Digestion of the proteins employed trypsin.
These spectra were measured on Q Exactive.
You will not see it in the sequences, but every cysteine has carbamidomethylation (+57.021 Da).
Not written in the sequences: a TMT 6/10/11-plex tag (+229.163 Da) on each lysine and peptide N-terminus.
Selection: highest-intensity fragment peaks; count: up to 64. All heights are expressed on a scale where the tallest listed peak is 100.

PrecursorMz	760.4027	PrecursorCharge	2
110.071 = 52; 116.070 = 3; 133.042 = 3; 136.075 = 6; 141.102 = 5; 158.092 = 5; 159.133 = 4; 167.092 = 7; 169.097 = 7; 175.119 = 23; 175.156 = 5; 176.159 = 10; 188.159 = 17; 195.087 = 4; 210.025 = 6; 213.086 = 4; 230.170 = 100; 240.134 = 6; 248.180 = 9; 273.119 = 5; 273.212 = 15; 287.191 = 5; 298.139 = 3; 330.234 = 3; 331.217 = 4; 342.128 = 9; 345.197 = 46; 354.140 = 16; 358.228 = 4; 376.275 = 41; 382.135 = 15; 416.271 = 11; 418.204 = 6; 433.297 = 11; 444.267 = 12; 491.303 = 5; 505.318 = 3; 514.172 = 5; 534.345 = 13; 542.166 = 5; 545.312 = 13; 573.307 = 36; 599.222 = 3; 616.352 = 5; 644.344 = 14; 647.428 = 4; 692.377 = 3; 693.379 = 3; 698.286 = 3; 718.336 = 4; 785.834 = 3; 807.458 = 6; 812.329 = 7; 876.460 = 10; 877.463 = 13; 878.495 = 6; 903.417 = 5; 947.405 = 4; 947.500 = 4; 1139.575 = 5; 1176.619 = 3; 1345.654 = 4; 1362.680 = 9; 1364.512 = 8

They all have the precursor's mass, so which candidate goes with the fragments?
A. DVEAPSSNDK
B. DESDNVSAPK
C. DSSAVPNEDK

Option A. Matched b and y ion counts: 9 for A, 2 for B and 3 for C.

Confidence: 99%
What each peak is: 230.170: tag ion, 345.197: b1, 376.275: y1, 573.307: b3, 644.344: b4, 545.312: a3, 444.267: b2, 416.271: a2, 876.460: y6, 616.352: a4, 491.303: y2, 947.500: y7, 692.377: y4, 298.139: internal-EAP